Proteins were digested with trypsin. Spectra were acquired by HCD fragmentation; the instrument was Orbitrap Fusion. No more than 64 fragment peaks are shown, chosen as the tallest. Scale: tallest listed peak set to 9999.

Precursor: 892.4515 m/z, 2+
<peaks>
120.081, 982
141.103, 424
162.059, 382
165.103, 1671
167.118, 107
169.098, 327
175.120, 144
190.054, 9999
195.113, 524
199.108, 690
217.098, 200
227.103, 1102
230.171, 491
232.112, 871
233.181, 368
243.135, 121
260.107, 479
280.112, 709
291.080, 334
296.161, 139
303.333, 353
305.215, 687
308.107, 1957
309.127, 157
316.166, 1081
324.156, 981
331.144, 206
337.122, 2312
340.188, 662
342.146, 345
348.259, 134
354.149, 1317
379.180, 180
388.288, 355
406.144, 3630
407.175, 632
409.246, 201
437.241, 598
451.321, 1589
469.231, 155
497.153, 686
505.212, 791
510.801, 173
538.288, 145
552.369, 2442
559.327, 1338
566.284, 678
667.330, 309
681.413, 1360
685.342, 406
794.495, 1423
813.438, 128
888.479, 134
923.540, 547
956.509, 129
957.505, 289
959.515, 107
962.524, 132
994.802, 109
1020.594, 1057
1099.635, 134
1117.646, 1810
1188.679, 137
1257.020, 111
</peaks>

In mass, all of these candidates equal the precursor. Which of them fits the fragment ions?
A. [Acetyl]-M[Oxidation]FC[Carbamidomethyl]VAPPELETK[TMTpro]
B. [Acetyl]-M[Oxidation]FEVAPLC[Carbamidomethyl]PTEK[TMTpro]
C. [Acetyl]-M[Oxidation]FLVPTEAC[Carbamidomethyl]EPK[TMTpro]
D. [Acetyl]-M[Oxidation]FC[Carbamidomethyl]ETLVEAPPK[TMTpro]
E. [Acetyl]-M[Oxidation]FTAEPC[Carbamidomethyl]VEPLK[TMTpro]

Choice A, [Acetyl]-M[Oxidation]FC[Carbamidomethyl]VAPPELETK[TMTpro].

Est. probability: 99%
Assignments: {"y1": 451.321, "y2": 552.369, "y3": 681.413, "y4": 794.495, "y5": 923.540, "y6": 1020.594, "y6++": 510.801, "y7": 1117.646, "y7++": 559.327, "y8": 1188.679, "b1": 190.054, "b2": 337.122, "b3": 497.153, "y7-H2O": 1099.635, "a1": 162.059, "a2": 309.127, "internal AP-CO": 141.103, "internal PP-CO": 167.118, "internal AP": 169.098, "internal PP": 195.113, "internal PE-CO": 199.108, "internal PE": 227.103, "internal C[Carbamidomethyl]V-CO": 232.112, "internal EL": 243.135, "internal C[Carbamidomethyl]V": 260.107, "internal FC[Carbamidomethyl]-CO": 280.112, "internal FC[Carbamidomethyl]": 308.107, "internal PPE": 324.156, "internal C[Carbamidomethyl]VA": 331.144, "internal PEL": 340.188, "internal FC[Carbamidomethyl]V": 407.175, "internal PPEL": 437.241, "internal PELE": 469.231, "internal PPELE": 566.284, "internal PPELET": 667.330, "F immonium": 120.081, "cleaved tag": 305.215}